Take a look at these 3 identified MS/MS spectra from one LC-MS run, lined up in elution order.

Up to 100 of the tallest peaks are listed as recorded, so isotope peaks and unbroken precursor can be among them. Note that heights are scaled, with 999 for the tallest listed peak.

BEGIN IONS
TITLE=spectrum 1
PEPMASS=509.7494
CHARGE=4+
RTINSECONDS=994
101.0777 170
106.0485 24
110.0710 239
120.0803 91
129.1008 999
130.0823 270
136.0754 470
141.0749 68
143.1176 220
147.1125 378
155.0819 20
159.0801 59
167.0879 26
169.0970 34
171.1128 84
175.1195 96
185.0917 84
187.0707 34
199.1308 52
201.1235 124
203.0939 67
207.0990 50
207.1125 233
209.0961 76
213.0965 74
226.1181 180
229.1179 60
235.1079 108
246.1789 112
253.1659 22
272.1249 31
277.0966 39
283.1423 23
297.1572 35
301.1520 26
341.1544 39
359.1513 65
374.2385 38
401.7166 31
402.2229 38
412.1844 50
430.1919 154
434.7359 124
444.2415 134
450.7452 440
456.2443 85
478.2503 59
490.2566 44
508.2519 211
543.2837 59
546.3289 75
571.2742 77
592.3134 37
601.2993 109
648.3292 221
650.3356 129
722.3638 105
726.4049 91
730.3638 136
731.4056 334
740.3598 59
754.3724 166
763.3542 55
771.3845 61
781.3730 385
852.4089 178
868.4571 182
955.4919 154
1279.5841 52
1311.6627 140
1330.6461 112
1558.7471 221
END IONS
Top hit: VADKDIEM[Oxidation]YSHGQATQVK
Confidence: almost certain
Peak annotations: 110.0710: imm. H, 129.1008: y1-H2O, 136.0754: imm. Y, 143.1176: a2, 147.1125: y1, 171.1128: b2, 246.1789: y2, 301.1520: internal-QAT, 374.2385: y3, 430.1919: internal-ADKD, 434.7359: y8^2, 478.2503: y9^2, 546.3289: y5, 722.3638: y13-CH4SO^2, 731.4056: y7, 754.3724: y13^2, 771.3845: b7, 868.4571: y8, 955.4919: y9, 1558.7471: y14-CH4SO

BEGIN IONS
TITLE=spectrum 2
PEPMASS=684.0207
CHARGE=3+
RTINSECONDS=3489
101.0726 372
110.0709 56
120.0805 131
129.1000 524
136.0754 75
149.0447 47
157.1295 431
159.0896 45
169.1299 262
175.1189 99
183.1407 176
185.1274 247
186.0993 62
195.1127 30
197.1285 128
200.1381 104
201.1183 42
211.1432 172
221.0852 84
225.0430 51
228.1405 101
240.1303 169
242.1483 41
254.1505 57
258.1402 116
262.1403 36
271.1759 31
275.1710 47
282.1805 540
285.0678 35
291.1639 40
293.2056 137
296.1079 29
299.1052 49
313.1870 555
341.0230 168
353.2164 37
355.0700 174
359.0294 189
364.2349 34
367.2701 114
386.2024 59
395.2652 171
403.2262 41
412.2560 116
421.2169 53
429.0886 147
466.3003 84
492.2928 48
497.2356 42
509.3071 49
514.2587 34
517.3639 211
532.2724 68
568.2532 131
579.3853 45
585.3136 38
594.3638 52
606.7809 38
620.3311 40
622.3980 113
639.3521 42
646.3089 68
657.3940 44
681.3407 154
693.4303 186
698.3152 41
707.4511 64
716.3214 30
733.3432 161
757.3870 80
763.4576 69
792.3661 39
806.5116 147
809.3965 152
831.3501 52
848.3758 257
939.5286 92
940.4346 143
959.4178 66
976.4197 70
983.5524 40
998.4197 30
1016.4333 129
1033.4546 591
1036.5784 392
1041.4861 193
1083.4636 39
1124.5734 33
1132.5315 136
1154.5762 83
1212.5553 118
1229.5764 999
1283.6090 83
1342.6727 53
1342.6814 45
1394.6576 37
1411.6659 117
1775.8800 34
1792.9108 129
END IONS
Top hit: KEPGKVQELTMQLFMDR
Confidence: highly likely
Peak annotations: 120.0805: imm. F, 175.1189: y1, 240.1303: b2-H2O, 258.1402: b2, 568.2532: y4, 681.3407: y5, 792.3661: y6-NH3, 809.3965: y6, 940.4346: y7, 1041.4861: y8, 1154.5762: y9, 1283.6090: y10, 1394.6576: y11-NH3, 1411.6659: y11, 1775.8800: y15-NH3, 1792.9108: y15

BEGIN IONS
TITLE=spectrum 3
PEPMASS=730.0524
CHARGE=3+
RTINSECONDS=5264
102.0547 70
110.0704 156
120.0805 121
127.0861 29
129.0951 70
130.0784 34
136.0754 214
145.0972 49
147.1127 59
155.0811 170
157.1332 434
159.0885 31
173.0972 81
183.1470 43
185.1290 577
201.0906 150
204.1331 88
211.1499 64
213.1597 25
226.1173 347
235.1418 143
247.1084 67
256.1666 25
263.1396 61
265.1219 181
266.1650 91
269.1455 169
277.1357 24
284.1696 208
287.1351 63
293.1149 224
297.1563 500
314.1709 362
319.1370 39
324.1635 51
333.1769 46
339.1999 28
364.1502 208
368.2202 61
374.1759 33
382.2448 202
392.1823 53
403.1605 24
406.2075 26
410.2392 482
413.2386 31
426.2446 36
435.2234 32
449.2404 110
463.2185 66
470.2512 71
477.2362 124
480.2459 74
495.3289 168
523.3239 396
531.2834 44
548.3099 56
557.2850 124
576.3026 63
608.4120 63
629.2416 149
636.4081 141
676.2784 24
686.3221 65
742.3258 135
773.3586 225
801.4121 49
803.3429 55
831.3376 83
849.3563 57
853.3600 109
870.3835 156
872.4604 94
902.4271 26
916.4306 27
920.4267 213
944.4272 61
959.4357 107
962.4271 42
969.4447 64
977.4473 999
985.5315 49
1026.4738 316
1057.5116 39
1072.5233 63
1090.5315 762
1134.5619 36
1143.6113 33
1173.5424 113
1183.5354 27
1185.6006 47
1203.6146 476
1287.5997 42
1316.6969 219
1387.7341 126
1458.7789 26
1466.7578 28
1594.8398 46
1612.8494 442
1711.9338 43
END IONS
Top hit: LAEYVPGAALLLGFSESWHK
Confidence: almost certain
Peak annotations: 102.0547: imm. E, 110.0704: imm. H, 120.0805: imm. F, 127.0861: internal-PG-CO, 136.0754: imm. Y, 147.1127: y1, 155.0811: internal-PG, 157.1332: a2, 185.1290: b2, 226.1173: internal-PGA, 235.1418: internal-YV-CO, 256.1666: internal-AAL, 263.1396: internal-YV, 284.1696: y2, 293.1149: internal-EY, 297.1563: internal-PGAA, 314.1709: b3, 364.1502: internal-AEY, 392.1823: internal-EYV, 403.1605: internal-ESW, 410.2392: internal-PGAAL, 449.2404: a4, 463.2185: internal-AEYV, 470.2512: y3, 477.2362: b4, 523.3239: internal-PGAALL, 548.3099: a5, 557.2850: y4, 576.3026: b5, 686.3221: y5, 773.3586: y6, 801.4121: b8, 872.4604: b9, 920.4267: y7, 959.4357: y8-H2O, 977.4473: y8, 985.5315: b10, 1072.5233: y9-H2O, 1090.5315: y9, 1185.6006: y10-H2O, 1203.6146: y10, 1316.6969: y11, 1387.7341: y12, 1458.7789: y13, 1594.8398: y15-H2O, 1612.8494: y15, 1711.9338: y16

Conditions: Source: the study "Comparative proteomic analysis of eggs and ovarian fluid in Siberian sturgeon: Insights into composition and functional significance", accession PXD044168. Sample organism: Acipenser baerii. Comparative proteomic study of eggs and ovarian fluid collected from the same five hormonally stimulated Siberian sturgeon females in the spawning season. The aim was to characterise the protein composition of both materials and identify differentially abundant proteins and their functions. Proteins were subjected to digestion with trypsin. Acquisition was done on Orbitrap Exploris 480.